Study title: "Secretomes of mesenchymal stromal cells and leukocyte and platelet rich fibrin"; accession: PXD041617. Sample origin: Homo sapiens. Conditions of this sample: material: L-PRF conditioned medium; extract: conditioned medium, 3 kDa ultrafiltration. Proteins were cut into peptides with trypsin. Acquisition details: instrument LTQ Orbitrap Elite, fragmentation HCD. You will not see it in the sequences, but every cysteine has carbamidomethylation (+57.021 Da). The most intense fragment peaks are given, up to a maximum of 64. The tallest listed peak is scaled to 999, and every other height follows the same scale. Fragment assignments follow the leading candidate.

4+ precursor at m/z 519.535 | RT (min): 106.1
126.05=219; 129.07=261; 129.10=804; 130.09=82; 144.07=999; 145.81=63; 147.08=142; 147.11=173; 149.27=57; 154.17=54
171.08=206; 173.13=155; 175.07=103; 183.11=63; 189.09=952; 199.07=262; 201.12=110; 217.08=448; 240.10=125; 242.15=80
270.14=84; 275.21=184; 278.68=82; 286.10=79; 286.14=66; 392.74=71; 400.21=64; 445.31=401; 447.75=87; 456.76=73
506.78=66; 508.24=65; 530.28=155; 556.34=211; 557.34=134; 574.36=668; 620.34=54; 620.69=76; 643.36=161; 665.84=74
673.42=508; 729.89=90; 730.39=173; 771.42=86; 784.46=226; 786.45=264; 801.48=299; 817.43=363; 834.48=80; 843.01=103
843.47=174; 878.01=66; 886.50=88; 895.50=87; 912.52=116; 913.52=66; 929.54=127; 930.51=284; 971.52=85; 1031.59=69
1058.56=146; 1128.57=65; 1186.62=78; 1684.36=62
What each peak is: y1 = 147.11; y2 = 275.21; y4 = 445.31; y5 = 574.36; y6 = 673.42; y7 = 801.48; y8 = 929.54; y13^2 = 786.45; y15^2 = 886.50; b2 = 217.08; y1-H2O = 129.10; y1-NH3 = 130.09; y5-H2O = 556.34; y5-H2O^2 = 278.68; y7-NH3 = 784.46; y7-NH3^2 = 392.74; y8-NH3 = 912.52; y8-NH3^2 = 456.76; y14-NH3^2 = 834.48; y15-NH3^2 = 878.01; b2-H2O = 199.07; b3-H2O = 286.10; b9-H2O^2 = 508.24; b10-H2O = 1128.57; a2 = 189.09; int(SS-CO) = 147.08; int(SL-CO) = 173.13; int(SS) = 175.07; int(SL-H2O) = 183.11; int(SL) = 201.12; int(LQ) = 242.15; int(VEG) = 286.14; int(LRME) = 530.28
Possible peptides:
1) DTSSLLRMELQQVEGLKK, confident
Mods: none
Formula: C88H155N25O30S
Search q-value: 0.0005
From protein: RUN and FYVE domain-containing protein 1 (RUFY1, Q96T51)
Protein positions: 570-587
Protein's organism: Homo sapiens
Order not shown by the fragments: D1-T2, S4-L5, L6-L10, G15-L16